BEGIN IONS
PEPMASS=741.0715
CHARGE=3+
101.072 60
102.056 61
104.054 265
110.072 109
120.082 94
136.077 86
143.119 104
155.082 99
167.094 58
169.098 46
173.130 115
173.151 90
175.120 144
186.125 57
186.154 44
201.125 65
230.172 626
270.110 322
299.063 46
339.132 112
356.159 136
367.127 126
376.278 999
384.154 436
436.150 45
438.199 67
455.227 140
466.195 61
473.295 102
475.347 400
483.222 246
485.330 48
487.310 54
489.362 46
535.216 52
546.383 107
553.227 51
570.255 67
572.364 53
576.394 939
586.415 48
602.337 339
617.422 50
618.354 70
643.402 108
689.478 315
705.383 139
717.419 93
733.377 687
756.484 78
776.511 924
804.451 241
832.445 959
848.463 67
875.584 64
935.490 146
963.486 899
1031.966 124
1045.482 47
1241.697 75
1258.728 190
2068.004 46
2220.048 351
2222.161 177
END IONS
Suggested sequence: DK[TMT6plex]EMVMPGDNVSITVK[TMT6plex]
Est. probability: 0.99
PTMs: a TMT 6/10/11-plex tag on K2 and a TMT 6/10/11-plex tag on K16
Calculated mass: 2220.1900 Da
Error: +1.2 ppm
Bond coverage: 11 of 15
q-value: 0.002
Precursor neutral mass: 2220.193 Da
Residues whose order the peaks leave open: D1-K2, P7-N10
Fragment assignments:
376.278,y1
475.347,y2
576.394,y3
689.478,y4
776.511,y5
875.584,y6
1258.728,y10
473.295,b2
602.337,b3
733.377,b4
832.445,b5
963.486,b6
1241.697,y10-NH3
705.383,a4
804.451,a5
935.490,a6
155.082,int PG
173.130,int SI-CO
201.125,int SI
270.110,int PGD
384.154,int PGDN
483.222,int PGDNV
487.310,int K[TMT6plex]E
570.255,int PGDNVS
618.354,int K[TMT6plex]EM
717.419,int K[TMT6plex]EMV
102.056,imm(E)
104.054,imm(M)
230.172,whole tag

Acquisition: Sampled organism(s): Cupriavidus necator H16. The sample: strain: H16; material: cells. Enzymatic digestion was performed using trypsin. Instrument: Q Exactive. The peak lists were processed by MaxQuant, which moves fragments of known charge to their 1+ m/z.